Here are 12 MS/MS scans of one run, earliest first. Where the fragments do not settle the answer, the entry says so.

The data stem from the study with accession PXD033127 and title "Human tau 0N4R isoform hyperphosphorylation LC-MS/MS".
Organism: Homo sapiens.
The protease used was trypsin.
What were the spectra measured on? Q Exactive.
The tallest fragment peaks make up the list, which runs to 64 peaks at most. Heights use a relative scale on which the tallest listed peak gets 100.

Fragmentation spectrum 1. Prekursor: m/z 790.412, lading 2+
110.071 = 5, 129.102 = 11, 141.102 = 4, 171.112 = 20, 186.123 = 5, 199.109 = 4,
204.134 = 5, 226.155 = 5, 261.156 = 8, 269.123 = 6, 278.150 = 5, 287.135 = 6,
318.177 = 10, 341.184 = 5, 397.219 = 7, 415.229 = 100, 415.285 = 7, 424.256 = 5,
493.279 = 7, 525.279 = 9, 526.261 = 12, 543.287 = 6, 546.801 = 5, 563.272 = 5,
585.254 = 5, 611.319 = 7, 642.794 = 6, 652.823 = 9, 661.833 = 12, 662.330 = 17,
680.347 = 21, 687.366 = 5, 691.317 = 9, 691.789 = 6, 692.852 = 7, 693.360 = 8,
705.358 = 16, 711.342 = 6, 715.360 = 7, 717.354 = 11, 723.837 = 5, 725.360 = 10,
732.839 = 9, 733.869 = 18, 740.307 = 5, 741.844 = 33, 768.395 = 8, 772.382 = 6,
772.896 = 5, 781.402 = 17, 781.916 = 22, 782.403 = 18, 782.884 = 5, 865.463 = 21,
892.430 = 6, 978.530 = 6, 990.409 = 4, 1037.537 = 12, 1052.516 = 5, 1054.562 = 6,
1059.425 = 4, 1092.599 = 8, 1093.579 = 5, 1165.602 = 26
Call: IGSTENLK[+57.0215]HQPGGGK (prob. 75%)
Precursor neutral mass: 1578.809 Da
Marked peaks:
  204.134 y(2)
  261.156 y(3)
  318.177 y(4)
  415.229 y(5)
  543.287 y(6)
  680.347 y(7)
  865.463 y(8)
  1092.599 y(10)
  546.801 y(10)++
  611.319 y(11)++
  705.358 y(13)++
  733.869 y(14)++
  171.112 b(2)
  715.360 b(7)
  1037.537 b(9)
  1165.602 b(10)
  717.354 b(14)++
  129.102 y(1)-H2O
  186.123 y(2)-H2O
  526.261 y(6)-NH3
  725.360 y(14)-NH3++
  341.184 b(4)-H2O
  585.254 b(6)-NH3
  687.366 a(7)
  781.402 parent-H2O++
  269.123 int. PGGG
  110.071 imm H

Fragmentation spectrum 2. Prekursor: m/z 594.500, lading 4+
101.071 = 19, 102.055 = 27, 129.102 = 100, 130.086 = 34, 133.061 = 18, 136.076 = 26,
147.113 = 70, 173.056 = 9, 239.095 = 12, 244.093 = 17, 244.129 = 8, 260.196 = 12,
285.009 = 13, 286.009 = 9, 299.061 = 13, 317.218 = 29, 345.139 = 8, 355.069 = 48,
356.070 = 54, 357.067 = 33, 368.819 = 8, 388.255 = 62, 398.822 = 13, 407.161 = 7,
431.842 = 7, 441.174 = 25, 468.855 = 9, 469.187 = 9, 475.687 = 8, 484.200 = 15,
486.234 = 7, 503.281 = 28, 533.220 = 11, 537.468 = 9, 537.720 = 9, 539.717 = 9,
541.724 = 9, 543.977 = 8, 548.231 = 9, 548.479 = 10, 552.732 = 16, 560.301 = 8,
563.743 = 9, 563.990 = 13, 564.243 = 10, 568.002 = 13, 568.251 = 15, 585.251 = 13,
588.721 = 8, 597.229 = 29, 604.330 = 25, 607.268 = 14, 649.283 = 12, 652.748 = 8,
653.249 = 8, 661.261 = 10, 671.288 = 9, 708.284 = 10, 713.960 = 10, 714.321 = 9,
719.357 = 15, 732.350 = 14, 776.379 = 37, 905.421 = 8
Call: KDQGGYT[+79.9663]MHQDQEGDTDAGLK at M+1 (prob. 80%); or KDQGGY[+79.9663]TMHQDQEGDTDAGLK at M+1 (prob. 15%)
The fragments leave the site open.
Precursor neutral mass: 2373.971 Da (M+1 peak)
Marked peaks (best match):
  147.113 y(1)
  260.196 y(2)
  317.218 y(3)
  388.255 y(4)
  503.281 y(5)
  604.330 y(6)
  719.357 y(7)
  776.379 y(8)
  905.421 y(9)
  244.129 b(2)
  486.234 b(5)
  129.102 y(1)-H2O
  130.086 y(1)-NH3
  244.093 int. DAG
  345.139 int. TDAG
  101.071 imm Q
  102.055 imm E
  136.076 imm Y

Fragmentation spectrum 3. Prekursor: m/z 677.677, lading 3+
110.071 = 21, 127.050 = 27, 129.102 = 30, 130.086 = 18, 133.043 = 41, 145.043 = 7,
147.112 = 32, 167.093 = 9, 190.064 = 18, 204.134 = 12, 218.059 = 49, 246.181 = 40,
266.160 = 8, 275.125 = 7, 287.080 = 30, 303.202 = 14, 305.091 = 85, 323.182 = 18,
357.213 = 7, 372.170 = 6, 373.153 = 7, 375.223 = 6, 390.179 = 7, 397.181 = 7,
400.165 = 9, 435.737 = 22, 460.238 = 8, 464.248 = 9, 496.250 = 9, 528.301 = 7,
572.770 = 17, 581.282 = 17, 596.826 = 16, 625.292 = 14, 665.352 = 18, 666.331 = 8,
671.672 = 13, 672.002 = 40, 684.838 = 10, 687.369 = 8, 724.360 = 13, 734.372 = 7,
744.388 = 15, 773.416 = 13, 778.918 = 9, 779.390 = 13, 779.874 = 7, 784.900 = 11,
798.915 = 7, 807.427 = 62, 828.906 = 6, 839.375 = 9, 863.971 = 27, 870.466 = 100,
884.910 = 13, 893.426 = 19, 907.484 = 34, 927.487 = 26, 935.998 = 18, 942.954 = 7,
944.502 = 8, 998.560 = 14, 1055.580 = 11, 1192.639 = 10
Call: C[+57.0215]GSLGNIHH[+57.0215]KPGGGQVEVK (prob. 40%); or C[+57.0215]GSLGNIHHK[+57.0215]PGGGQVEVK (prob. 35%)
The fragments leave the site open.
Precursor neutral mass: 2030.009 Da
Marked peaks (best match):
  147.112 y(1)
  246.181 y(2)
  375.223 y(3)
  773.416 y(8)
  870.466 y(9)
  435.737 y(9)++
  998.560 y(10)
  1192.639 y(11)
  596.826 y(11)++
  665.352 y(12)++
  778.918 y(14)++
  807.427 y(15)++
  863.971 y(16)++
  907.484 y(17)++
  935.998 y(18)++
  218.059 b(2)
  305.091 b(3)
  839.375 b(8)
  581.282 b(10)++
  828.906 b(16)++
  893.426 b(17)++
  942.954 b(18)++
  129.102 y(1)-H2O
  130.086 y(1)-NH3
  357.213 y(3)-H2O
  798.915 y(15)-NH3++
  927.487 y(18)-NH3++
  287.080 b(3)-H2O
  400.165 b(4)-H2O
  572.770 b(10)-NH3++
  884.910 b(17)-NH3++
  133.043 a(1)
  190.064 a(2)
  671.672 parent-H2O+++
  672.002 parent-NH3+++
  323.182 int. H[+57.0215]K
  397.181 int. PGGGQ
  460.238 int. HH[+57.0215]K
  496.250 int. PGGGQV
  110.071 imm H

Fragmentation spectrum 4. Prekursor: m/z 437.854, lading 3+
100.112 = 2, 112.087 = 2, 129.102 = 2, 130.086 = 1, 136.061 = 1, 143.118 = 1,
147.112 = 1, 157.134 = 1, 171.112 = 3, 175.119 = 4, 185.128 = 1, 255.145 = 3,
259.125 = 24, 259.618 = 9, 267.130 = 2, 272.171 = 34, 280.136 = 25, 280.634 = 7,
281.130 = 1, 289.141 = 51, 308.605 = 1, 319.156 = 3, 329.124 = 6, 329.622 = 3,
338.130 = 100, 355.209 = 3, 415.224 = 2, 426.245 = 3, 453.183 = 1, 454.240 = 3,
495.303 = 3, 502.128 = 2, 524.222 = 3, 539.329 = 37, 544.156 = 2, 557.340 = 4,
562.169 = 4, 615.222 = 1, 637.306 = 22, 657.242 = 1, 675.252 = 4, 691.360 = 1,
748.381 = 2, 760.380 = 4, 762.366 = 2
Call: none found
Precursor neutral mass: 1310.540 Da

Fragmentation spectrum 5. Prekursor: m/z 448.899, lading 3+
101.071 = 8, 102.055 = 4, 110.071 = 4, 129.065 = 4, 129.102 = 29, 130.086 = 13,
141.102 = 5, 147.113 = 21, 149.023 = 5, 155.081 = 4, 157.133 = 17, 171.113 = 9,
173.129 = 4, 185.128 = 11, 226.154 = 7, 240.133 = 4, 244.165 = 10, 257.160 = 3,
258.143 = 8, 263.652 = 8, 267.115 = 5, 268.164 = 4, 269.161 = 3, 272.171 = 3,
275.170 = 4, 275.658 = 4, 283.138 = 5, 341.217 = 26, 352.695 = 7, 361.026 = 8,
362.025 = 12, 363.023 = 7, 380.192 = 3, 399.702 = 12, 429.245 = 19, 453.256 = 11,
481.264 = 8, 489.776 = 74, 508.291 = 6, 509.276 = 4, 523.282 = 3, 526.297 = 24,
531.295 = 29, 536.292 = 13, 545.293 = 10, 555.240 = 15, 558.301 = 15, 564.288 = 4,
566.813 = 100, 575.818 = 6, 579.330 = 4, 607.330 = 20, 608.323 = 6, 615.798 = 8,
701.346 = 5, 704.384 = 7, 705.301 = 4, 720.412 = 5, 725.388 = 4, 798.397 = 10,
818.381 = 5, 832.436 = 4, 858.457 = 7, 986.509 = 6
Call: IAT[+79.9663]PRGAAPPGQK at M+1 (prob. 99%)
Precursor neutral mass: 1343.675 Da (M+1 peak)
Stretches of unproven order: P4-R5, G6-A8, P10-G11
Marked peaks:
  147.113 y(1)
  275.170 y(2)
  429.245 y(4)
  526.297 y(5)
  263.652 y(5)++
  725.388 y(8)
  489.776 y(10)++
  615.798 y(12)++
  185.128 b(2)
  129.102 y(1)-H2O
  130.086 y(1)-NH3
  257.160 y(2)-H2O
  258.143 y(2)-NH3
  481.264 y(10)-NH3++
  531.295 y(11)-H3PO4++
  566.813 y(12)-H3PO4++
  268.164 b(3)-H3PO4
  720.412 b(8)-H3PO4
  157.133 a(2)
  129.065 int. GA
  155.081 int. PG
  240.133 int. AAP
  283.138 int. PGQ
  380.192 int. PPGQ
  453.256 int. PRGAA
  101.071 imm Q

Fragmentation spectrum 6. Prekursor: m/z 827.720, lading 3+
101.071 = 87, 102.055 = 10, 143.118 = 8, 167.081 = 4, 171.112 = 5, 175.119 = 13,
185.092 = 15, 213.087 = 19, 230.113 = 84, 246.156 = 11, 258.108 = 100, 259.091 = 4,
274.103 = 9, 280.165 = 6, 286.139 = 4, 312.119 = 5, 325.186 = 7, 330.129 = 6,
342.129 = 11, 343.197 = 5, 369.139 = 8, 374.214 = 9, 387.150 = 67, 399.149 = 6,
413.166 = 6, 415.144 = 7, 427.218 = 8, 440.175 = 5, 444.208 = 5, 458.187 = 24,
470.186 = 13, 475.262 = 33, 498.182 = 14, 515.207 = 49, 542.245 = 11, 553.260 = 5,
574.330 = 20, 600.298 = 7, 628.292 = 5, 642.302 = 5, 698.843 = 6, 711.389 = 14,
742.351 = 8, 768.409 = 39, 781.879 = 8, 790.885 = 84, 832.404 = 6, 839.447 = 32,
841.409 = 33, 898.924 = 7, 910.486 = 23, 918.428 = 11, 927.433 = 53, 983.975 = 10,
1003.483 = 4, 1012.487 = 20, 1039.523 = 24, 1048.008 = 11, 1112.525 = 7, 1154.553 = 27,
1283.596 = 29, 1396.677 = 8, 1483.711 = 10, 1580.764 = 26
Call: [+57.0215]-AEEAGIGDTPSLEDEAAGHVTQAR (prob. 65%); or AE[+57.0215]EAGIGDTPSLEDEAAGHVTQAR (prob. 5%)
The fragments leave the site open.
Precursor neutral mass: 2480.138 Da
Marked peaks (best match):
  175.119 y(1)
  246.156 y(2)
  374.214 y(3)
  475.262 y(4)
  574.330 y(5)
  711.389 y(6)
  768.409 y(7)
  839.447 y(8)
  910.486 y(9)
  1039.523 y(10)
  1154.553 y(11)
  1283.596 y(12)
  642.302 y(12)++
  1396.677 y(13)
  698.843 y(13)++
  1483.711 y(14)
  1580.764 y(15)
  790.885 y(15)++
  841.409 y(16)++
  898.924 y(17)++
  927.433 y(18)++
  983.975 y(19)++
  1012.487 y(20)++
  1048.008 y(21)++
  1112.525 y(22)++
  258.108 b(2)
  387.150 b(3)
  458.187 b(4)
  515.207 b(5)
  628.292 b(6)
  781.879 y(15)-H2O++
  832.404 y(16)-H2O++
  918.428 y(18)-H2O++
  1003.483 y(20)-H2O++
  369.139 b(3)-H2O
  440.175 b(4)-H2O
  101.071 a(1)
  230.113 a(2)
  600.298 a(6)
  143.118 int. GI-CO
  167.081 int. PS-H2O
  171.112 int. GI
  185.092 int. PS
  259.091 int. EE
  274.103 int. GDT
  286.139 int. IGD
  312.119 int. EEA-H2O
  330.129 int. EEA
  427.218 int. PSLE
  542.245 int. PSLED
  102.055 imm E

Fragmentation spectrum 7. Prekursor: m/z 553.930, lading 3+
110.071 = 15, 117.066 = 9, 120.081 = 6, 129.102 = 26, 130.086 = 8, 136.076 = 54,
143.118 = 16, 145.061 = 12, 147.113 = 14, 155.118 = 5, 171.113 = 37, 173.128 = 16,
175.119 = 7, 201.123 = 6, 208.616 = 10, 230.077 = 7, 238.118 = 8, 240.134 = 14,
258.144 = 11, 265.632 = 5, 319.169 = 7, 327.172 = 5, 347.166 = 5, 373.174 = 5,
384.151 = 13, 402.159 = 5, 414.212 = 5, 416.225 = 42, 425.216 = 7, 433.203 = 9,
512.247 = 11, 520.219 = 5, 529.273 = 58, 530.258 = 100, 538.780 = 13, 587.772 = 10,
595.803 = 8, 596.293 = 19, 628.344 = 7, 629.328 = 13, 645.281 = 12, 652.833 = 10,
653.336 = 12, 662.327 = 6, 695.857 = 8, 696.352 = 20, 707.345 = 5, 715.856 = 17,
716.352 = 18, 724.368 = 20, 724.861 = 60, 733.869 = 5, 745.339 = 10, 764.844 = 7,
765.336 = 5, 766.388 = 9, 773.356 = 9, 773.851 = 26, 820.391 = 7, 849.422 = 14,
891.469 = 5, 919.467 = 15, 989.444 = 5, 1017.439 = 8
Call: IGSLDNIT[+79.9663]HVPGGGN[+0.9840]K (prob. 90%)
Precursor neutral mass: 1658.768 Da
Stretches of unproven order: N6-T8, G12-N15
Marked peaks:
  147.113 y(1)
  433.203 y(5)
  530.258 y(6)
  265.632 y(6)++
  629.328 y(7)
  766.388 y(8)
  587.772 y(11)++
  645.281 y(12)++
  745.339 y(14)++
  773.851 y(15)++
  171.113 b(2)
  258.144 b(3)
  129.102 y(1)-H2O
  130.086 y(1)-NH3
  849.422 y(9)-H3PO4
  425.216 y(9)-H3PO4++
  538.780 y(11)-H3PO4++
  596.293 y(12)-H3PO4++
  652.833 y(13)-H3PO4++
  724.861 y(15)-H3PO4++
  764.844 y(15)-H2O++
  765.336 y(15)-NH3++
  240.134 b(3)-H2O
  696.352 b(7)-NH3
  143.118 a(2)
  117.066 int. GS-CO
  145.061 int. GS
  173.128 int. SL-CO
  201.123 int. SL
  230.077 int. DN
  373.174 int. GSLD
  384.151 int. PGGGN[+0.9840]
  110.071 imm H
  653.336 y(13)-H3PO4++ isotope

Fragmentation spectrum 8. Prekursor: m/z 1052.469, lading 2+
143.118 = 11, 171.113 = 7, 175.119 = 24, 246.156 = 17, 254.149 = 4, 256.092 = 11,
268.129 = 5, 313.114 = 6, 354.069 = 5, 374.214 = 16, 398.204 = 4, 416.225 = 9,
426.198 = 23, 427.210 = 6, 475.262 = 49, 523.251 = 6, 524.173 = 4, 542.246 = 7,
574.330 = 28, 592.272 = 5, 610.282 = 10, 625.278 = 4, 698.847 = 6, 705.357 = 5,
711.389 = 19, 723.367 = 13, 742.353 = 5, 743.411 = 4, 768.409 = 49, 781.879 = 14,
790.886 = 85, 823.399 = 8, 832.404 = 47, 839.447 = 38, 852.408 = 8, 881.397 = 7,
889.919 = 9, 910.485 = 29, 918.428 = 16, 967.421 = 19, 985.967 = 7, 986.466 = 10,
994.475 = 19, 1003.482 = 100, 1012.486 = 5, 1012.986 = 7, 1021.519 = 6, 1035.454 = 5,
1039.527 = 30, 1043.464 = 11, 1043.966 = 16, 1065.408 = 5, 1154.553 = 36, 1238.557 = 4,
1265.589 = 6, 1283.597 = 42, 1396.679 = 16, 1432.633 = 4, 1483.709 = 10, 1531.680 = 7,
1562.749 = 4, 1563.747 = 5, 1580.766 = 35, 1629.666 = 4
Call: GIGDT[+79.9663]PSLEDEAAGHVTQAR (prob. 99%)
Precursor neutral mass: 2102.923 Da
Stretches of unproven order: G1-I2, G3-D4
Marked peaks:
  175.119 y(1)
  246.156 y(2)
  374.214 y(3)
  475.262 y(4)
  574.330 y(5)
  711.389 y(6)
  768.409 y(7)
  839.447 y(8)
  910.485 y(9)
  1039.527 y(10)
  1154.553 y(11)
  1283.597 y(12)
  1396.679 y(13)
  698.847 y(13)++
  1483.709 y(14)
  742.353 y(14)++
  1580.766 y(15)
  790.886 y(15)++
  881.397 y(16)++
  967.421 y(18)++
  171.113 b(2)
  524.173 b(5)
  1065.408 b(10)
  1629.666 b(16)
  1021.519 y(10)-H2O
  1265.589 y(12)-H2O
  1562.749 y(15)-H2O
  1563.747 y(15)-NH3
  781.879 y(15)-H2O++
  832.404 y(16)-H3PO4++
  889.919 y(17)-H3PO4++
  918.428 y(18)-H3PO4++
  426.198 b(5)-H3PO4
  523.251 b(6)-H3PO4
  610.282 b(7)-H3PO4
  723.367 b(8)-H3PO4
  852.408 b(9)-H3PO4
  1238.557 b(13)-H3PO4
  1432.633 b(15)-H3PO4
  143.118 a(2)
  1003.482 parent-H3PO4++
  1043.464 parent-H2O++
  354.069 int. GDT[+79.9663]
  542.246 int. PSLED
  1043.966 parent-H2O++ isotope

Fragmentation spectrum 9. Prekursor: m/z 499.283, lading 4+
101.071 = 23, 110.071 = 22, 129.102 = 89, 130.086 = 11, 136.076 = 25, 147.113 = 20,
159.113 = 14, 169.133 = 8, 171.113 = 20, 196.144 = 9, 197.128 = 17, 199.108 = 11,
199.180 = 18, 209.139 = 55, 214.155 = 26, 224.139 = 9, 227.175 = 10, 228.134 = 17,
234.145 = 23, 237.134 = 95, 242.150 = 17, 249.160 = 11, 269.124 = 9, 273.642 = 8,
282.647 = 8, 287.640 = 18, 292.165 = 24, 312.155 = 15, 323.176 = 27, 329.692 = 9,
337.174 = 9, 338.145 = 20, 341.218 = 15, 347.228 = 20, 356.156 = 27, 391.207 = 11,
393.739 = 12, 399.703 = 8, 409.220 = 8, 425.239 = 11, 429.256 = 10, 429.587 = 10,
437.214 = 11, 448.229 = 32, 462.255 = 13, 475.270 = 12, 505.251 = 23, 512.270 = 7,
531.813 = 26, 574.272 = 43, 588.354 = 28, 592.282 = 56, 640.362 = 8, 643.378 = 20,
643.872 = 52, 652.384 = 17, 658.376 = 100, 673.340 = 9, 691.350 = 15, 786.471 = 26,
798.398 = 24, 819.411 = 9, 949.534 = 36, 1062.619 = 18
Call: unassigned
Precursor neutral mass: 1993.103 Da

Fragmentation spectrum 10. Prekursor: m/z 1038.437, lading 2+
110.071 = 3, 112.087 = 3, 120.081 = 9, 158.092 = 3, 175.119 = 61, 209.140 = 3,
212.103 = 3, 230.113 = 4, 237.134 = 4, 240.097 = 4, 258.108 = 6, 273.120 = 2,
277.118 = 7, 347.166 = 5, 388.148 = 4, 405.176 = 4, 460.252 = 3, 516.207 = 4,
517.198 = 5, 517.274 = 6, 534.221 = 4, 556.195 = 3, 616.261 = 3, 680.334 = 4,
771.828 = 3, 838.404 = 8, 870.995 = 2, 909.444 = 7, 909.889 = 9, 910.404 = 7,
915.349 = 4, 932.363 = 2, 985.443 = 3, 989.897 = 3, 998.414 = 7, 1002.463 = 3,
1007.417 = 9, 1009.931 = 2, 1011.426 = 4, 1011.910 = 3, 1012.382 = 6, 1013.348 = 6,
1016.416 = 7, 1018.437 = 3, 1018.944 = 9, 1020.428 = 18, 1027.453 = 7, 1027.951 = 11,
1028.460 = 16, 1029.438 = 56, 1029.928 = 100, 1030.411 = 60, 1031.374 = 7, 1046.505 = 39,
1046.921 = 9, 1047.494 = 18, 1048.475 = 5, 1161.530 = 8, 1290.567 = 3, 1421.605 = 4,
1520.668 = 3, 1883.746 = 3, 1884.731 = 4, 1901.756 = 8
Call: QEFEVMEDHAGTYGLGDR with a sodium ion in place of a proton (+21.982 Da) (unlocalised) (prob. 90%)
Precursor neutral mass: 2074.859 Da
Marked peaks:
  175.119 y(1)
  347.166 y(3)
  460.252 y(4)
  517.274 y(5)
  680.334 y(6)
  838.404 y(8)
  909.444 y(9)
  1046.505 y(10)
  1161.530 y(11)
  1290.567 y(12)
  1421.605 y(13)
  1520.668 y(14)
  909.889 y(16)++
  258.108 b(2)
  405.176 b(3)
  556.195 b(4)
  915.349 b(7)
  1901.756 b(17)
  158.092 y(1)-NH3
  273.120 y(2)-NH3
  240.097 b(2)-H2O
  388.148 b(3)-NH3
  1013.348 b(8)-NH3
  1883.746 b(17)-H2O
  1884.731 b(17)-NH3
  230.113 a(2)
  1029.438 parent-H2O++
  1029.928 parent-NH3++
  277.118 int. EF
  110.071 imm H
  112.087 imm R-NH3
  120.081 imm F

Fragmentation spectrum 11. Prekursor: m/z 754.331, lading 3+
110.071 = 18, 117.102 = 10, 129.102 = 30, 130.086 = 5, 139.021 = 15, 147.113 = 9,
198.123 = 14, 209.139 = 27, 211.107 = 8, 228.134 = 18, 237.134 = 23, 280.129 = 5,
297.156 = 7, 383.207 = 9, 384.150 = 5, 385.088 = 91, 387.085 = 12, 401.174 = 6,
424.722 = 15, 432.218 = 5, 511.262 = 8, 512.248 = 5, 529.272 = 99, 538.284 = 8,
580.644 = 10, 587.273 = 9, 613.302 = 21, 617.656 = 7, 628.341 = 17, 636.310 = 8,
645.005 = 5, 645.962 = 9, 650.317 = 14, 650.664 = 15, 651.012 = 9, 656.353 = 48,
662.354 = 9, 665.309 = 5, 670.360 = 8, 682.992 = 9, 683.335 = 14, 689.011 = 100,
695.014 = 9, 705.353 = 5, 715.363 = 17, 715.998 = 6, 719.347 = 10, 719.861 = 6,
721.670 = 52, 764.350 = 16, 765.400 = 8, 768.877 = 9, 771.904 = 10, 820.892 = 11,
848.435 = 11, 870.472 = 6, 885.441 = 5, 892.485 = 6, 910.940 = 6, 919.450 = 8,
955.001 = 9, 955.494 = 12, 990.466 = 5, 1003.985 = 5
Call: VQS[+79.9663]KIGS[+79.9663]LDNIT[+79.9663]HVPGGGNK (prob. 99%)
Precursor neutral mass: 2259.971 Da
Stretches of unproven order: V1-Q2, S3-I5, G6-D9, N10-T12, G16-N19
Marked peaks:
  147.113 y(1)
  432.218 y(5)
  529.272 y(6)
  628.341 y(7)
  765.400 y(8)
  383.207 y(8)++
  587.273 y(11)++
  228.134 b(2)
  636.310 b(5)
  129.102 y(1)-H2O
  130.086 y(1)-NH3
  512.248 y(6)-NH3
  848.435 y(9)-H3PO4
  424.722 y(9)-H3PO4++
  538.284 y(11)-H3PO4++
  764.350 y(15)-H3PO4++
  820.892 y(16)-H3PO4++
  211.107 b(2)-NH3
  297.156 b(3)-H3PO4
  990.466 b(9)-H3PO4
  721.670 parent-H3PO4+++
  110.071 imm H

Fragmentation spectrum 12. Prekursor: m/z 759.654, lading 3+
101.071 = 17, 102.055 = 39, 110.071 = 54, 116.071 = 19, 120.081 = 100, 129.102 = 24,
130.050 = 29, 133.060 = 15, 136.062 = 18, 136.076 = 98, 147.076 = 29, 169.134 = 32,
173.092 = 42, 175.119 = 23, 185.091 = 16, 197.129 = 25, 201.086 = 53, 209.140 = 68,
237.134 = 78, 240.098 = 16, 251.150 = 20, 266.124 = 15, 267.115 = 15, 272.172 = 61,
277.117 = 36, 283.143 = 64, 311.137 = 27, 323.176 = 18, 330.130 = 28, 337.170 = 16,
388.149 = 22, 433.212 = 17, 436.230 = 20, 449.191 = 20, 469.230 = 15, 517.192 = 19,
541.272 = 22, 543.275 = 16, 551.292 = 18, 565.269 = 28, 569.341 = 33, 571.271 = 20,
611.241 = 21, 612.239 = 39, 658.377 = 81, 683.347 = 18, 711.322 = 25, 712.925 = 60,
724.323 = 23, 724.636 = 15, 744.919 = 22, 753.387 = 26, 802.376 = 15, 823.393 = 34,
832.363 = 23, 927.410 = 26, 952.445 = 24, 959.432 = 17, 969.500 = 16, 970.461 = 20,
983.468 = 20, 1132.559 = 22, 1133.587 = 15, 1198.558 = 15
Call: AEEAGIGDT[+79.9663]PSLEDEAAGHVTQ (prob. 50%); or AEEAGIGDTPS[+79.9663]LEDEAAGHVTQ (prob. 25%)
The fragments leave the site open.
Precursor neutral mass: 2275.940 Da
Marked peaks (best match):
  147.076 y(1)
  541.272 y(5)
  683.347 y(7)
  927.410 y(9)
  201.086 b(2)
  330.130 b(3)
  571.271 b(6)
  130.050 y(1)-NH3
  173.092 a(2)
  543.275 a(6)
  101.071 imm Q
  102.055 imm E
  110.071 imm H